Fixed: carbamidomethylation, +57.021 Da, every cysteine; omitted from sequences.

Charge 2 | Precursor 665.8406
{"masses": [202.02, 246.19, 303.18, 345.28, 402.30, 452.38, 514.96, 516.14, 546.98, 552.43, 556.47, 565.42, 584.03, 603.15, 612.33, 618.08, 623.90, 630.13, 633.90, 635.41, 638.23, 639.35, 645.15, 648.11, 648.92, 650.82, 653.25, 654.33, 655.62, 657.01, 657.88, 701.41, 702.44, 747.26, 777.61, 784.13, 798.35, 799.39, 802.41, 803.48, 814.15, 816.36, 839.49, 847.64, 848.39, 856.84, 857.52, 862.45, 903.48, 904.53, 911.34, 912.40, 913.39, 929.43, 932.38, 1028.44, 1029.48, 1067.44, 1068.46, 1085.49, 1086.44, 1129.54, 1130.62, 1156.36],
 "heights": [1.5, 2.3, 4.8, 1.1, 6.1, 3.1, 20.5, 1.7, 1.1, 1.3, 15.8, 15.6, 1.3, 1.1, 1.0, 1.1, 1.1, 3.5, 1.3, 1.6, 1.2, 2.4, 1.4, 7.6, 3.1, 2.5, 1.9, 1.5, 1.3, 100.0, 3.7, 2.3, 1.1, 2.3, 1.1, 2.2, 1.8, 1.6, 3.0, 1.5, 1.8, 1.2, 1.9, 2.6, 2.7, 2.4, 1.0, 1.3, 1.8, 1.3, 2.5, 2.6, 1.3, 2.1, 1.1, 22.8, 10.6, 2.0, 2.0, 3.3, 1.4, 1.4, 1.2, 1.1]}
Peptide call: SNTPETWLGVAR (very strong)
Modified residues: none
Chemical formula: C58H91N17O19
Calculated mass: 1329.6677 Da
Precursor mass error: -0.8 ppm
Matched intensity: 73%
Bonds covered: 6 of 11
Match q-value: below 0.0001
Precursor neutral mass: 1329.667 Da
Order taken from the database: S1-N2, P4-E5, W7-L8, G9-V10, A11-R12
Peak identities:
* 246.19 = y2
* 303.18 = b3
* 402.30 = y4
* 514.96 = y9++
* 556.47 = y10-H2O++
* 565.42 = y10++
* 630.13 = b6
* 657.01 = precursor-H2O++
* 701.41 = y6
* 702.44 = y6 iso1
* 802.41 = y7
* 803.48 = y7 iso1
* 911.34 = b8-H2O
* 912.40 = b8-NH3
* 929.43 = b8
* 1028.44 = y9
* 1029.48 = y9 iso1
* 1085.49 = b10
* 1086.44 = b10 iso1

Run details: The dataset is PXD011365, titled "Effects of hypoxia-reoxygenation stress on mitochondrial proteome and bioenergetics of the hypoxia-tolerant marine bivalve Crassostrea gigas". The sample analysed here came from Magallana gigas. Recorded for this sample: material: gill mitochondria; extract: phosphoprotein-enriched mitochondrial proteins. The proteins had been digested by trypsin. Fragment m/z values are accurate only to about 0.5.